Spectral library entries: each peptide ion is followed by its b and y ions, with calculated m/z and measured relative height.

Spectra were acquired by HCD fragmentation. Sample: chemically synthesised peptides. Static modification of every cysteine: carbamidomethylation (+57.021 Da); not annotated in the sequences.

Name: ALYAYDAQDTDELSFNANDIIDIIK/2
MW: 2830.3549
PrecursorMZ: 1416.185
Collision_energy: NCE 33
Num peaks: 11
147.113 25 y1
185.128 37 b2
260.197 20 y2
348.192 100 b3
373.281 16 y3
419.229 43 b4
488.308 55 y4
601.392 19 y5
714.476 24 y6
1014.583 31 y9
1362.726 48 y12

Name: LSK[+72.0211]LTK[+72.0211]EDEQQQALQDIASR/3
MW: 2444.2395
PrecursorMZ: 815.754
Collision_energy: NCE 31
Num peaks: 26
175.119 73 y1
201.123 29 b2
262.151 11 y2
333.188 19 y3
401.239 31 b3
446.272 20 y4
514.324 10 b4
561.299 41 y5
565.302 1 y10^2
594.803 5 b9^2
615.371 2 b5
689.358 36 y6
722.862 1 b11^2
786.891 1 b12^2
802.442 32 y7
815.887 100 y14^2
822.410 13 b13^2
873.479 24 y8
1001.537 18 y9
1059.557 6 b8
1129.596 7 y10
1166.585 3 y19^2
1257.655 7 y11
1386.697 1 y12
1444.717 2 b11
1756.896 1 b14

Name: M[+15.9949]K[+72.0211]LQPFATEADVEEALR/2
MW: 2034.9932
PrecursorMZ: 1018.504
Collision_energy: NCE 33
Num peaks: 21
175.119 8 y1
288.203 2 y2
348.159 57 b2
359.240 6 y3
461.243 47 b3
488.283 6 y4
589.301 9 b4
617.325 3 y5
716.394 16 y6
724.357 2 y13^2
831.421 4 y7
902.458 9 y8
904.460 2 b7
1031.500 7 y9
1132.548 15 y10
1134.550 2 b9
1203.585 13 y11
1350.654 7 y12
1447.706 100 y13
1575.765 11 y14
1688.849 10 y15

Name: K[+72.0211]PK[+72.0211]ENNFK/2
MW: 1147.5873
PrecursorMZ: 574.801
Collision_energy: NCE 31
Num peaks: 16
147.113 78 y1
294.181 12 y2
298.176 20 b2
408.224 3 y3
426.217 4 y6^2
474.743 100 y7^2
498.292 19 b3
501.748 2 b7^2
522.267 24 y4
627.335 6 b4
651.310 28 y5
741.378 9 b5
851.426 27 y6
855.421 13 b6
948.479 39 y7
1002.489 8 b7

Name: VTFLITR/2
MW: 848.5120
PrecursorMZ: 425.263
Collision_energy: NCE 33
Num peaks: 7
175.119 26 y1
201.123 19 b2
276.167 12 y2
389.251 46 y3
502.335 56 y4
649.403 100 y5
750.451 48 y6

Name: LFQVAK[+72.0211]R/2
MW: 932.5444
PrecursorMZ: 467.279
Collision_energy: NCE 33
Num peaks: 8
175.119 28 y1
261.160 16 b2
375.235 10 y2
389.218 7 b3
446.272 50 y3
545.341 78 y4
673.399 100 y5
820.468 27 y6

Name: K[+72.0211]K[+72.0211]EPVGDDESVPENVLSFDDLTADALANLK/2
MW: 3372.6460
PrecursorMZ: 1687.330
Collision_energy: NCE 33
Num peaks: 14
374.240 16 y3
401.239 59 b2
445.277 40 y4
530.282 100 b3
558.361 18 y5
629.398 31 y6
726.403 18 b5
744.425 19 y7
916.510 16 y9
1029.594 19 y10
1142.521 18 b9
1144.621 18 y11
1493.748 28 y14
1606.832 28 y15

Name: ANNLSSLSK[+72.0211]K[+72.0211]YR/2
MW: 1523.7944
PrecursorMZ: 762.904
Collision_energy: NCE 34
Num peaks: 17
175.119 13 y1
186.087 28 b2
300.130 29 b3
338.182 8 y2
413.214 4 b4
494.259 1 b9^2
500.246 1 b5
538.298 9 y3
587.278 1 b6
670.364 2 y10^2
738.414 11 y4
825.446 39 y5
938.531 18 y6
1025.563 44 y7
1112.595 100 y8
1225.679 15 y9
1339.722 7 y10

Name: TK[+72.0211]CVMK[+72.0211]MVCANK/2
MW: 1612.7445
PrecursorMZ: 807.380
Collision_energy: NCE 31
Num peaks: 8
147.113 48 y1
261.156 27 y2
302.171 100 b2
332.193 14 y3
446.717 2 b6^2
462.202 3 b3
561.270 3 b4
1152.557 5 y9

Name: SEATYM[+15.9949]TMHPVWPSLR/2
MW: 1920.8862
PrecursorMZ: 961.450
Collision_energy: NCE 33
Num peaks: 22
175.119 18 y1
217.082 14 b2
288.119 11 b3
288.203 1 y2
375.235 3 y3
389.167 6 b4
472.288 39 y4
496.277 4 y8^2
552.230 3 b5
658.367 15 y5
685.839 2 y11^2
757.436 4 y6
800.313 2 b7
817.895 2 y13^2
854.488 100 y7
991.547 37 y8
1068.412 8 b9
1122.588 13 y9
1223.635 14 y10
1264.534 2 b11
1370.671 3 y11
1533.734 3 y12

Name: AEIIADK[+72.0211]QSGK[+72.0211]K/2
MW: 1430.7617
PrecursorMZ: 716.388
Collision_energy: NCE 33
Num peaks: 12
147.113 89 y1
201.087 59 b2
314.171 42 b3
347.229 22 y2
404.250 11 y3
471.251 31 b8^2
491.282 24 y4
619.341 12 y5
819.457 23 y6
934.484 100 y7
1005.521 64 y8
1118.605 28 y9

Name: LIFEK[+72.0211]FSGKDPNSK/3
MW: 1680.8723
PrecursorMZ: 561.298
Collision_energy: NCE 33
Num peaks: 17
147.113 19 y1
227.175 26 b2
234.145 13 y2
348.188 7 y3
416.712 3 y8^2
445.241 100 y4
560.267 8 y5
590.304 26 y10^2
654.825 12 y11^2
688.362 4 y6
728.359 49 y12^2
745.384 10 y7
784.901 5 y13^2
832.416 37 y8
979.484 41 y9
1179.600 14 y10
1308.643 5 y11